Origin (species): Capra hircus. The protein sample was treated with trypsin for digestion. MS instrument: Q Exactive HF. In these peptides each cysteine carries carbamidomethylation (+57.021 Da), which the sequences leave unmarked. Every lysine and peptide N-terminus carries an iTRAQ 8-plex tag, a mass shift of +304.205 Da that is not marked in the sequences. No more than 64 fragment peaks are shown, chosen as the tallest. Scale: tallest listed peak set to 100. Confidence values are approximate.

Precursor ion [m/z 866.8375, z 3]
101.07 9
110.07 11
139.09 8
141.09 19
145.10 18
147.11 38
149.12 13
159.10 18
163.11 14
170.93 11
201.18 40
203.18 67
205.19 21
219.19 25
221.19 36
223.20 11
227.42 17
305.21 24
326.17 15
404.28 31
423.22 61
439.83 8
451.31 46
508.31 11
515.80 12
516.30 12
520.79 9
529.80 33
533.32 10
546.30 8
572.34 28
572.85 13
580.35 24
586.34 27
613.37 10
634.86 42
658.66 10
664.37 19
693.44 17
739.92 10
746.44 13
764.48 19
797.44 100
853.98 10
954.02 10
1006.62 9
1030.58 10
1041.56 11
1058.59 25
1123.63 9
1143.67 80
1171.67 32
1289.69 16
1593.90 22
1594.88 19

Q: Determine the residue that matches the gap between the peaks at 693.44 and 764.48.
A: They sit 71.04 apart, and that matches alanine (A) (residue mass 71.04).

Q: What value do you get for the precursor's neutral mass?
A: Multiplying (m/z − 1.00728) by 3 gives a neutral mass of 2597.491 Da.

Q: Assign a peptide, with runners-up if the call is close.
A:
- VEGRPGASLPPLDLQALEK | almost certain

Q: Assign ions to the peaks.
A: 101.07: imm(Q), 305.21: intact tag, 326.17: internal-PLD, 404.28: b1, 423.22: internal-PPLD, 451.31: y1, 520.79: b8-H2O++, 529.80: b8++, 533.32: b2, 572.34: b3-H2O, 580.35: y2, 586.34: b9++, 634.86: b10++, 693.44: y3, 739.92: b12++, 746.44: b4, 764.48: y4, 797.44: b13++, 853.98: b14++, 1041.56: b8-NH3, 1058.59: b8, 1143.67: a9, 1171.67: b9, 1593.90: b13